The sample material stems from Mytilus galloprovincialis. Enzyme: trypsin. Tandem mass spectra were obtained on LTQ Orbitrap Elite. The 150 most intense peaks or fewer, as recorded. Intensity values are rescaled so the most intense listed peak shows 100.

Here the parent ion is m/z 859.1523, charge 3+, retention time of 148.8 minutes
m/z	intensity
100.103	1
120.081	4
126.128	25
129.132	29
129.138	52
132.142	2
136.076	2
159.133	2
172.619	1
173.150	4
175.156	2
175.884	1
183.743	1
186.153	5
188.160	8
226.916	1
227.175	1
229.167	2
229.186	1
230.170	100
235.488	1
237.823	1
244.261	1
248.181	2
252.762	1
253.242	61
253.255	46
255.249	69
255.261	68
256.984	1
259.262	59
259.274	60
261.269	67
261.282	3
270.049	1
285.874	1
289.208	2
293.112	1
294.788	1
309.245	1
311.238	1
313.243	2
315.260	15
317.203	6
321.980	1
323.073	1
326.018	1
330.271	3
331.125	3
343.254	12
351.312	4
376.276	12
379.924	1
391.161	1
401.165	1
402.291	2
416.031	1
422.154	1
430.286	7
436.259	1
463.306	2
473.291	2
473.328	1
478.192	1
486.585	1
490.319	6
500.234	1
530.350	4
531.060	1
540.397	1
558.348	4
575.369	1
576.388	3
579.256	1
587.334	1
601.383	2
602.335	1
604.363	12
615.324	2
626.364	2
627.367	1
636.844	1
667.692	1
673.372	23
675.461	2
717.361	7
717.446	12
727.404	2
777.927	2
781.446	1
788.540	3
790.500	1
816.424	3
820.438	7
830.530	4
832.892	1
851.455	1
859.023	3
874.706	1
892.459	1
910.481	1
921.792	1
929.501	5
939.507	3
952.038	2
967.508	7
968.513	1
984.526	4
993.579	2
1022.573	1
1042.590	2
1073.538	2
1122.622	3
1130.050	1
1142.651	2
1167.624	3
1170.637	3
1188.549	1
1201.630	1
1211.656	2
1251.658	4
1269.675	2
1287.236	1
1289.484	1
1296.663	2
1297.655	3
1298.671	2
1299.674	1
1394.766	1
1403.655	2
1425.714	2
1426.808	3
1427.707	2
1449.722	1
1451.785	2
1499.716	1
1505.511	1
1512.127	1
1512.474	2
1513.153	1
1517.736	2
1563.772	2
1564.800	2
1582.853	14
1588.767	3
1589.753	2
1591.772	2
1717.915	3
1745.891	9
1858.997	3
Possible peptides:
- [TMT6plex]-LSQDFFK[TMT6plex]EEYILNNK[TMT6plex] (almost certain)
PTMs: a TMT 6/10/11-plex tag on the N-terminus, a TMT 6/10/11-plex tag on K7 and a TMT 6/10/11-plex tag on K15
Chemical formula: C111[13C]12H190N23[15N]3O33
Calculated monoisotopic mass: 2574.4302 Da
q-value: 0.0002
Protein: 3-hydroxyisobutyryl-CoA hydrolase, mitochondrial (MGAL_10B003007, A0A8B6DLS0)
Position in protein: 116-130
Matched peaks:
376.28,y1+
490.32,y2+
604.36,y3+
717.45,y4+
830.53,y5+
952.04,y11++
343.25,b1+
430.29,b2+
558.35,b3+
673.37,b4+
820.44,b5+
967.51,b6+
727.40,b8++
1582.85,b9+
1859.00,b11+
473.29,y2-NH3+
587.33,y3-NH3+
315.26,a1+
402.29,a2+
530.35,a3+
939.51,a6+
120.08,imm(F)
136.08,imm(Y)
230.17,tag ion
126.13,tag reporter
129.13,tag reporter
129.14,tag reporter
968.51,b6+ M+1